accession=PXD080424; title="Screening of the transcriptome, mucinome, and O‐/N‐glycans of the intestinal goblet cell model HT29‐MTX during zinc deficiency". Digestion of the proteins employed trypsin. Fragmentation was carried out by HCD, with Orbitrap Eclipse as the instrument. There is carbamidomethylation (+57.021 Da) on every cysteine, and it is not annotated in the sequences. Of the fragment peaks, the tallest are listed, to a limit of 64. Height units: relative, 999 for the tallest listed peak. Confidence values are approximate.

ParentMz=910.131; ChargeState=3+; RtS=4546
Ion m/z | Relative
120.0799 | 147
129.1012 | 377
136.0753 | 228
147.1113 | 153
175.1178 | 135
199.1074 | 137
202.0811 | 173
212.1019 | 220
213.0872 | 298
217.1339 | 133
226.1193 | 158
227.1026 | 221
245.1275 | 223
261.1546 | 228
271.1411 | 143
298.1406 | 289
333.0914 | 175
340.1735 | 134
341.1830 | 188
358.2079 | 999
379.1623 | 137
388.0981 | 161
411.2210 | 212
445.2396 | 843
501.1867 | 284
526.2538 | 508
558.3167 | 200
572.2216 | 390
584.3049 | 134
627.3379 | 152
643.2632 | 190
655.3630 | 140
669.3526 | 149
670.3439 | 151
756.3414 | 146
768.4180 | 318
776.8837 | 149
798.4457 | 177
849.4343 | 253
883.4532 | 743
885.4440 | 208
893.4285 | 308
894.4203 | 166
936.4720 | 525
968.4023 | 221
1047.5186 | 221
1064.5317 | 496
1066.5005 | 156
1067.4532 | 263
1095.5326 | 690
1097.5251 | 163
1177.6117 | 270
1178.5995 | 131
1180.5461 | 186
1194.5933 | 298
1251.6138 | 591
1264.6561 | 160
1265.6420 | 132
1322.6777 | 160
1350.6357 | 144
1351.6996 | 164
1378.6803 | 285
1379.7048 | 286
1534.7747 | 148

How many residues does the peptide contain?
The peptide has 25 residues.

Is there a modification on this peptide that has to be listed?
No.

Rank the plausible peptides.
1. FPLPEAIDPDVGVNSLQSYQLSPNK [99%]

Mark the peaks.
147.1113  y1
261.1546  y2
445.2396  y4
558.3167  y5
849.4343  y7
936.4720  y8
1064.5317  y9
1177.6117  y10
1264.6561  y11
1378.6803  y12
1534.7747  y14
245.1275  b2
358.2079  b3
584.3049  b5
768.4180  b7
883.4532  b8
1095.5326  b10
1194.5933  b11
1251.6138  b12
129.1012  y1-H2O
341.1830  y3-NH3
669.3526  y6-NH3
1047.5186  y9-NH3
217.1339  a2
199.1074  int. PE-CO
202.0811  int. NS
212.1019  int. PN
213.0872  int. DP
227.1026  int. PE
411.2210  int. LPEA
120.0799  imm F
136.0753  imm Y

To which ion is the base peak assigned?
The m/z 358.2079 peak is b3, meaning the first 3 residues (FPL), charge 1+.

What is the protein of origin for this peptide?
Protocadherin gamma-A10 (PCDHGA10, Q9Y5H3), residues 156 to 180.